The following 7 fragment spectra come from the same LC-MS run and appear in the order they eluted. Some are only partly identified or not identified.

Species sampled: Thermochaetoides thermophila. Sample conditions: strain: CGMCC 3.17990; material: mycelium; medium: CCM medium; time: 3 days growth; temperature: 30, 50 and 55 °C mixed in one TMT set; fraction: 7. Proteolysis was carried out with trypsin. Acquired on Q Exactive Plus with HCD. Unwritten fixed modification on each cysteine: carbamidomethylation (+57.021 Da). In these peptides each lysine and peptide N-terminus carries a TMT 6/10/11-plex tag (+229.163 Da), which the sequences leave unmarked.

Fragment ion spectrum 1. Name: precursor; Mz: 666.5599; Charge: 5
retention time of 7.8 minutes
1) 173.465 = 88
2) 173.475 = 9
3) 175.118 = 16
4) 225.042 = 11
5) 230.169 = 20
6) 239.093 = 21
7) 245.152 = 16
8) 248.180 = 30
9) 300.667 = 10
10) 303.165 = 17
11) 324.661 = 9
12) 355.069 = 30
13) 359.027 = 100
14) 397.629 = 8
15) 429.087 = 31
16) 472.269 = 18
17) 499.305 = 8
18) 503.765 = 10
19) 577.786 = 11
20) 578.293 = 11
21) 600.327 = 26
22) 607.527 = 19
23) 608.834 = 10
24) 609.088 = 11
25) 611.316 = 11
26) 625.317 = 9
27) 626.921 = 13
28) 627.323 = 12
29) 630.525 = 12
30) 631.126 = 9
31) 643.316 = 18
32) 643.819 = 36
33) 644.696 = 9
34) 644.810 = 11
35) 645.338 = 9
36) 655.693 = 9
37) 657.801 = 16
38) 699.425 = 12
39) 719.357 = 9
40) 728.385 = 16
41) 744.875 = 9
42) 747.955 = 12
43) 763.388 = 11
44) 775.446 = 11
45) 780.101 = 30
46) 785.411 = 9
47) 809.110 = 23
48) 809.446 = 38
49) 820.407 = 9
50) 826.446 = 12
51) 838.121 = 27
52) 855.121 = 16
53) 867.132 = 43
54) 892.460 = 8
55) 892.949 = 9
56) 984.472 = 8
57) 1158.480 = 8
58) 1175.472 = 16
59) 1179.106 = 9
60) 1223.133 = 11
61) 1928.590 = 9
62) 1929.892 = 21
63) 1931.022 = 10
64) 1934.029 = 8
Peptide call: NQQQSSSSSSRPSQNPPKPAPSSQK via the M+2 peak (fairly confident, 90%)
Mods: only the fixed ones; Monoisotopic mass: 3325.7583 Da; Intensity explained: 26%; From protein: Putative signal recognition particle protein (CTHT_0006870, G0RYJ0); Position in protein: 37-61; Residues whose order the peaks leave open: N1-Q2, S8-N15, P17-A20, P21-K25
Annotated peaks: y21(3+) 867.132, y19(3+) iso1 809.446, y18(3+) 780.101, y20(3+) 838.121, b3 600.327, y19(3+) 809.110, b16 1929.892, cleaved tag 230.169, b2 472.269, b4 728.385, y10(2+) 747.955, y9(2+) 699.425, y5 775.446

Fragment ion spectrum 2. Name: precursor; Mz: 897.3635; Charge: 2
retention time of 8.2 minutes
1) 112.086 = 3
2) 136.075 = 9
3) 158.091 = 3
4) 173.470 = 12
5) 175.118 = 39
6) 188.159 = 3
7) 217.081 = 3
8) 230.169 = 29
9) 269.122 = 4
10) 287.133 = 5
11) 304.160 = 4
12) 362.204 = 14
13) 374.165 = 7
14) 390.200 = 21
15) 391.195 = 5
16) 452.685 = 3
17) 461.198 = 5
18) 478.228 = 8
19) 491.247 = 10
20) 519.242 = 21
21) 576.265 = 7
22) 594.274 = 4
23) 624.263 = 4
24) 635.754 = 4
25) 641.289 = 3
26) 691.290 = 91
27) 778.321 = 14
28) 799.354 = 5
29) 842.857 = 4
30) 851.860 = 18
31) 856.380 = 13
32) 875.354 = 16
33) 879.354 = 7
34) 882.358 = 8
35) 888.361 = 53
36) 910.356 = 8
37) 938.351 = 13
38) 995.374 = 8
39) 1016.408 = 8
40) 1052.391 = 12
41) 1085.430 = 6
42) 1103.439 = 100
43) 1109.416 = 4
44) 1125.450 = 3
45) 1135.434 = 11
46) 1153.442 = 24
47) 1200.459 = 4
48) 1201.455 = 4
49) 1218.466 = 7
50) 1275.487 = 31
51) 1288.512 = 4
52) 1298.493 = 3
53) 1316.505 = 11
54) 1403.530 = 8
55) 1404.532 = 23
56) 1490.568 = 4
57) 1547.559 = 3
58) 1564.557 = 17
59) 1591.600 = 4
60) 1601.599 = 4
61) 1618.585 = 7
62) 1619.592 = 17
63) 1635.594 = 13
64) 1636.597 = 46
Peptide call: CEGN(deam)SCGGTYSSER (confident, 99%)
Mods: deamidation on N4; Monoisotopic mass: 1792.7195 Da; Precursor mass error: -3.9 ppm; Intensity explained: 78%; From protein: Glucanase (CTHT_0031000, G0S477); Position in protein: 257-270; Residues whose order the peaks leave open: none
Annotated peaks: y10 1103.439, b4 691.290, precursor-H2O(2+) 888.361, y1 175.118, y12 1275.487, cleaved tag 230.169, b9 1153.442, y13 1404.532, b2 519.242, b1 390.200, a1 362.204, b5 778.321, b6 938.351, y8 856.380, b8 1052.391, b10 1316.505, b9-H2O 1135.434, a2 491.247, imm. Y 136.075, y9 1016.408, b7 995.374, y4 478.228, b11 1403.530, a6 910.356, y3-NH3 374.165, y11 1218.466, b3 576.265, y10-H2O 1085.430, y3 391.195, y7 799.354, y4-NH3 461.198, y2-NH3 287.133, a10 1288.512, b12 1490.568, y11-H2O iso1 1201.455, y5-NH3 624.263, b13-H2O 1601.599, y2 304.160, y11-H2O 1200.459, y5 641.289, b10-H2O 1298.493, y1-NH3 158.091, a9 1125.450, internal SE 217.081, imm. R-NH3 112.086

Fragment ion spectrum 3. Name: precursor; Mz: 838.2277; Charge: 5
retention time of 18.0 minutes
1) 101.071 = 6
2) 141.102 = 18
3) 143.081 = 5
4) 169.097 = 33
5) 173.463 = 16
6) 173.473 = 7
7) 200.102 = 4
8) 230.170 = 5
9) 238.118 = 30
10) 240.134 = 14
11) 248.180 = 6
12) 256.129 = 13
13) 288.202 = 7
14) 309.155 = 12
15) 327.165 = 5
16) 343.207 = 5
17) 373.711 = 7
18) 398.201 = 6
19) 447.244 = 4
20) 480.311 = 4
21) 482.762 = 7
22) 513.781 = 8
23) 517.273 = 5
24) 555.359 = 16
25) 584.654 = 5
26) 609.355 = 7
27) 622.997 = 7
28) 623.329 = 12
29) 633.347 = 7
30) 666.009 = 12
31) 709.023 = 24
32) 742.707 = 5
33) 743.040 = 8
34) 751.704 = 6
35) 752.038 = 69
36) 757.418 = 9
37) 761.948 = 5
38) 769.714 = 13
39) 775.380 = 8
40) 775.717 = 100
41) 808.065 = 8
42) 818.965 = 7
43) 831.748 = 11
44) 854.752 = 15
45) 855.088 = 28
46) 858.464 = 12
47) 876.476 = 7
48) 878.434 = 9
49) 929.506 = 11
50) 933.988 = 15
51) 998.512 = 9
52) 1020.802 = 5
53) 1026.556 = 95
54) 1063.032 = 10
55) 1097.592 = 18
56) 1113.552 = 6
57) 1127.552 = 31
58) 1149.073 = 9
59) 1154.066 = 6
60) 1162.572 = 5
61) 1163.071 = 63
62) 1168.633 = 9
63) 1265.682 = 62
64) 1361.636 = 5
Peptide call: LHEHFASIKDDDEEEAPASAAAQPAAPATSDIVAPR via the M+1 peak (confident, 98%)
Mods: only the fixed ones; Monoisotopic mass: 4185.1020 Da; Intensity explained: 82%; From protein: Probable 26S proteasome regulatory subunit p27 (CTHT_0053980, G0SBL2); Position in protein: 103-138; Residues whose order the peaks leave open: L1-H2, S7-D10, S19-Q23, S30-D31, I32-V33, A34-R36
Annotated peaks: b16(3+) 775.717, y10 1026.556, b15(3+) 752.038, b16(2+) 1163.071, y13 1265.682, internal AP 169.097, b15(2+) 1127.552, internal PAS-H2O 238.118, b14(3+) 709.023, internal AP-CO 141.102, y11 1097.592, y5 555.359, b12(2+) 933.988, internal APA 240.134, internal PAS 256.129, y8 858.464, b13(3+) 666.009, b12(3+) iso1 623.329, y9 929.506, b18(3+) 831.748, b14(2+) 1063.032, y12 1168.633, b13(2+) 998.512, y7 757.418, y10(2+) 513.781, b17(3+) 808.065, b4(2+) 373.711, b3 609.355, b12(3+) 622.997, b6(2+) 482.762, b11(2+) 876.476, b10(2+) 818.965, y13(2+) 633.347, internal PASAA 398.201, b16-H2O(2+) 1154.066, imm. Q 101.071, internal APAS 327.165, b7-H2O(2+) 517.273, b11(3+) 584.654, internal AA 143.081, cleaved tag 230.170, y3 343.207, internal AQ 200.102, b5(2+) 447.244, b2 480.311

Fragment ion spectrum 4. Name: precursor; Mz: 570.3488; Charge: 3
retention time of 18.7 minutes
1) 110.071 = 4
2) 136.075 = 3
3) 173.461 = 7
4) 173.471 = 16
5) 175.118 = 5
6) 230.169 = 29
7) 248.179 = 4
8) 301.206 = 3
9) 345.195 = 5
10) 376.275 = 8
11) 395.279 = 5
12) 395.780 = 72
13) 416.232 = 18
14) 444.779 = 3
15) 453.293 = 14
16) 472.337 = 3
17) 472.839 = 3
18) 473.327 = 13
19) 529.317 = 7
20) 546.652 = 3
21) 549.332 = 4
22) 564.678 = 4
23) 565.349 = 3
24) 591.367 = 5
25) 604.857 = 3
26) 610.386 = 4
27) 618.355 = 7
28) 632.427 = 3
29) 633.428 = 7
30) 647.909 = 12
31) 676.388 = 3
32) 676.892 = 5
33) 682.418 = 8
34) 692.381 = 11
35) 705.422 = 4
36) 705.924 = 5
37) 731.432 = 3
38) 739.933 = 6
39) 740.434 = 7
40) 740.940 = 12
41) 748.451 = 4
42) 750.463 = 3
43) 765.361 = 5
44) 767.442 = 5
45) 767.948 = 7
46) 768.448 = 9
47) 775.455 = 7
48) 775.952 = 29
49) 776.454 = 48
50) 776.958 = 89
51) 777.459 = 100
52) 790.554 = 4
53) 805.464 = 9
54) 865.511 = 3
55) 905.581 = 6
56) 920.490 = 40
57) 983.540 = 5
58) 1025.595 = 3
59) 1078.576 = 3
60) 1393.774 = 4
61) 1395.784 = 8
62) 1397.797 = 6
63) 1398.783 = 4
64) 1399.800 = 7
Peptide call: DFGSELKPK via the M+1 peak (doubtful, 35%)
Annotated peaks: cleaved tag 230.169, y2 473.327, y1 376.275, y8(2+) 682.418, b7(2+) 618.355, b5 765.361, b1 345.195, y4(2+) iso1 472.839, y4(2+) 472.337

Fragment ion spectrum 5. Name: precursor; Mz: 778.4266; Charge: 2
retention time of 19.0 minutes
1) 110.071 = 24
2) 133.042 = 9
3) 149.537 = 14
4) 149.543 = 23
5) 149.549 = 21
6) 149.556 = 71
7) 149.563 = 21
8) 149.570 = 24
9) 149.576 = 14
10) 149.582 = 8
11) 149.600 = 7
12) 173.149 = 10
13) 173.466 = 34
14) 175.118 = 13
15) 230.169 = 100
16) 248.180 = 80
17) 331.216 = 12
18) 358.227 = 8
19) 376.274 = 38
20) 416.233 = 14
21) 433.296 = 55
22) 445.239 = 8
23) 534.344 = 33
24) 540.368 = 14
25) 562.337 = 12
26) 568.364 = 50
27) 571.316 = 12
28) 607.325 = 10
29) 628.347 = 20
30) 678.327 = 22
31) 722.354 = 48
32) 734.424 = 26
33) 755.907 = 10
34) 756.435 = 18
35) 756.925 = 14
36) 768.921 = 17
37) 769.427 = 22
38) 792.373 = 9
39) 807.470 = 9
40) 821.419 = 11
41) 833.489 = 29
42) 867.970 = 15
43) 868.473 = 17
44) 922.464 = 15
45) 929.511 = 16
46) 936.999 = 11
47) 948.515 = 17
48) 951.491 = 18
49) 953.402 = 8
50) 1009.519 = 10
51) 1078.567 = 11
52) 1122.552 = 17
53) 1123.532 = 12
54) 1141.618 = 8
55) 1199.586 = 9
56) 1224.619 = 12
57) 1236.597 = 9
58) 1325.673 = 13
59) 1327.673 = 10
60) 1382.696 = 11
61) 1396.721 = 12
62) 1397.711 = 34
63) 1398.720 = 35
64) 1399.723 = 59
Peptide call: TFEDVTAEGK via the M+1 peak (confident, 99%)
Mods: only the fixed ones; Monoisotopic mass: 1553.8343 Da; Intensity explained: 32%; From protein: Vacuolar protein sorting/targeting protein 10 (CTHT_0009300, G0S0A2); Position in protein: 398-407; Residues whose order the peaks leave open: F2-E3
Annotated peaks: cleaved tag 230.169, y2 433.296, b4 722.354, y1 376.274, y6 833.489, y5 734.424, precursor-H2O(2+) iso1 769.427, b8 1122.552, y7 948.515, precursor-H2O(2+) 768.921, b6 922.464, y3 562.337, b1 331.216, y9 1224.619, b5 821.419, b3 607.325

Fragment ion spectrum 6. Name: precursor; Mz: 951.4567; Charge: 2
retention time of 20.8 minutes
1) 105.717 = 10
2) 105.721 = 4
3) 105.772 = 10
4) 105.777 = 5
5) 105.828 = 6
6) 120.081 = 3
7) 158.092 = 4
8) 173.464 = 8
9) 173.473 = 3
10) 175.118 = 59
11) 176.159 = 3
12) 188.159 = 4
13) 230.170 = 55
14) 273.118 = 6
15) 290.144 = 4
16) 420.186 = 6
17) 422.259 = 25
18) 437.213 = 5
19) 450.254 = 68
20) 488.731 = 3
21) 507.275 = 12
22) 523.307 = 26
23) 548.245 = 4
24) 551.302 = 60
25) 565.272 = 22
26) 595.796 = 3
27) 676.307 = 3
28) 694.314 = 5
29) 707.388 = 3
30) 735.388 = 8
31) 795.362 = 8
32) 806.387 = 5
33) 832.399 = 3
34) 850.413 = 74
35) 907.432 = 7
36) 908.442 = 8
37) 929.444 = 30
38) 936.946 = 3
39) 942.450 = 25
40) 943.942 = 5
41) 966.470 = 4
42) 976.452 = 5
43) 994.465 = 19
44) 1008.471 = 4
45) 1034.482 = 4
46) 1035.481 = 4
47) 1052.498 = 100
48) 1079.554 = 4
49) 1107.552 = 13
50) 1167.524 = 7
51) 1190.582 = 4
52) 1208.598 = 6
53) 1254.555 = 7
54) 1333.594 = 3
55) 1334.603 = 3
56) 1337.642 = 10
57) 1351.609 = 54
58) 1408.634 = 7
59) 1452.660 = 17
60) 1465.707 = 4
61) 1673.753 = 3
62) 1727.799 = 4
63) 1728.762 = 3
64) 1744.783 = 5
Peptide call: unknown

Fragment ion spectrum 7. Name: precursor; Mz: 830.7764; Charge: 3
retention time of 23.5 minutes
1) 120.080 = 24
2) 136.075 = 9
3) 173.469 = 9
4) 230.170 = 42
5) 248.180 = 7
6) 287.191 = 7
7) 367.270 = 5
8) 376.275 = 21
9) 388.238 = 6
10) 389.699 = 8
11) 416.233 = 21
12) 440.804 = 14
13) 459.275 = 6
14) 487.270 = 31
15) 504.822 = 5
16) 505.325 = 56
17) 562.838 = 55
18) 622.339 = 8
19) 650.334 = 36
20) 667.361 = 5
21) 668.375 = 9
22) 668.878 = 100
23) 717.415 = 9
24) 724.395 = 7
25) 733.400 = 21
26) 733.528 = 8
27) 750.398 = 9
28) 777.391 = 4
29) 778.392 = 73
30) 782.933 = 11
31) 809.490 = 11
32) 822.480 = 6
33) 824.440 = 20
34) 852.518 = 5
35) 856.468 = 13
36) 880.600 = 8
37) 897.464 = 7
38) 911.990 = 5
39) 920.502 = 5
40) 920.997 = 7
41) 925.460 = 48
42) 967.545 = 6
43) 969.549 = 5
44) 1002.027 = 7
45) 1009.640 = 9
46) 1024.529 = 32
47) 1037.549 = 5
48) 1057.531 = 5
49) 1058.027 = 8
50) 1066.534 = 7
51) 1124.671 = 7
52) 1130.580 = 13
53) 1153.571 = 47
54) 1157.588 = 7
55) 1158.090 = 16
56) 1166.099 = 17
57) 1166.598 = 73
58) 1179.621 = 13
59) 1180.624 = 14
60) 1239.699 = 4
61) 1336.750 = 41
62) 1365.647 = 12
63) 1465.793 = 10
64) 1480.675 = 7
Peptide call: GEAYQFVEPDDEFKK via the M+1 peak (confident, 99%)
Mods: only the fixed ones; Monoisotopic mass: 2488.3094 Da; Intensity explained: 78%; From protein: Cholesterol oxidase (CTHT_0027980, G0S7F7); Position in protein: 1341-1355; Residues whose order the peaks leave open: none
Annotated peaks: y7(2+) 668.878, b5 778.392, y4(2+) 505.325, y5(2+) 562.838, b6 925.460, b8 1153.571, cleaved tag 230.170, y7 1336.750, b4 650.334, b7 1024.529, b3 487.270, imm. F 120.080, b2 416.233, y8(2+) 733.400, y1 376.275, precursor-H2O(3+) 824.440, y3(2+) 440.804, y10(2+) 856.468, b10 1365.647, y9(2+) 782.933, y8 1465.793, imm. Y 136.075, a5 750.398, y4 1009.640, a4 622.339, y2 733.528, y3 880.600, b14(2+) iso1 1058.027, a6 897.464, y5 1124.671, y12(2+) 1002.027, y11(2+) iso1 920.997, b1 287.191, y8-H2O(2+) 724.395, b11 1480.675, a3 459.275, a2 388.238, b14(2+) 1057.531, y11-NH3(2+) 911.990, y11(2+) 920.502, y2(2+) 367.270, y13(2+) 1037.549, y6 1239.699